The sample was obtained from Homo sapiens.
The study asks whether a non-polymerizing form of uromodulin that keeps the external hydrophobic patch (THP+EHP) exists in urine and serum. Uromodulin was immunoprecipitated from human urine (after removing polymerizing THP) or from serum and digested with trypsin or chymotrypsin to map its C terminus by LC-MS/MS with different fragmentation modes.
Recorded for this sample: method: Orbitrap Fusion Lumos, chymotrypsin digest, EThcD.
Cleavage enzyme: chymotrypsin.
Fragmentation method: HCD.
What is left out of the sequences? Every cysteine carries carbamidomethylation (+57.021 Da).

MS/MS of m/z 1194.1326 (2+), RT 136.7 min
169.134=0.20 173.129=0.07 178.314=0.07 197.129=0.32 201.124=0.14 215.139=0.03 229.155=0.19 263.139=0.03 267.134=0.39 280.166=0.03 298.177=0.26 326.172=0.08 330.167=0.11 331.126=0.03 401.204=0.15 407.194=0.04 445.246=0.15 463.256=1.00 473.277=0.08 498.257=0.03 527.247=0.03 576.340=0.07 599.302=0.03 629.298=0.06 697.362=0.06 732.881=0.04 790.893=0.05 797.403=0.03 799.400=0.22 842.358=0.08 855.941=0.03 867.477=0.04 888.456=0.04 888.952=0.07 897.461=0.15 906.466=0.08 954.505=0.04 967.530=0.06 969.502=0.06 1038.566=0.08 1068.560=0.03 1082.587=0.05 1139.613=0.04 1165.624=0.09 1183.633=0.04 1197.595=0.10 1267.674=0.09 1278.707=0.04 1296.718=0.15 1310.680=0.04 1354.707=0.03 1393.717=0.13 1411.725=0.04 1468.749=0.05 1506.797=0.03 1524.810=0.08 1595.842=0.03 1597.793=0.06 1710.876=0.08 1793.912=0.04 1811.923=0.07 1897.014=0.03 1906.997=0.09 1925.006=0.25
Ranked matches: {"TVEAPMPKLATQSNEITIPVTF": "99%"}
Modified residues: none
Molecular formula: C107H175N25O34S
Calculated mass: 2386.2454 Da
Precursor error: +2.2 ppm
Intensity explained: 71%
Backbone bonds with an ion: 16 of 21
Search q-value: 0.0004
From protein: Heat shock protein beta-1 (HSPB1, P04792)
Protein positions: 164-185
Protein's organism: Homo sapiens
Observed mass: 2386.251 Da
Residues the ladder does not order: T1-V2, P7-L9, P19-V20, T21-F22
What each peak is: y4 (463.256), y2 (267.134), int PV (197.129), int PVT (298.177), b18 (1925.006), b15++ (799.400), int PV-CO (169.134), b17-H2O++ (897.461), y4-H2O (445.246), b4 (401.204), b2 (201.124), b3 (330.167), b12 (1267.674), b18-H2O (1906.997), b10 (1038.566), b17++ (906.466), b16 (1710.876), a2 (173.129), b17 (1811.923), y5 (576.340), b15 (1597.793), b6 (629.298), b9 (967.530), b14 (1468.749), b15-NH3++ (790.893), b11 (1139.613), b17-H2O (1793.912), a18 (1897.014), b13 (1354.707), int IT (215.139), b16++ (855.941), b5 (498.257), int PVT-H2O (280.166), int SNE (331.126)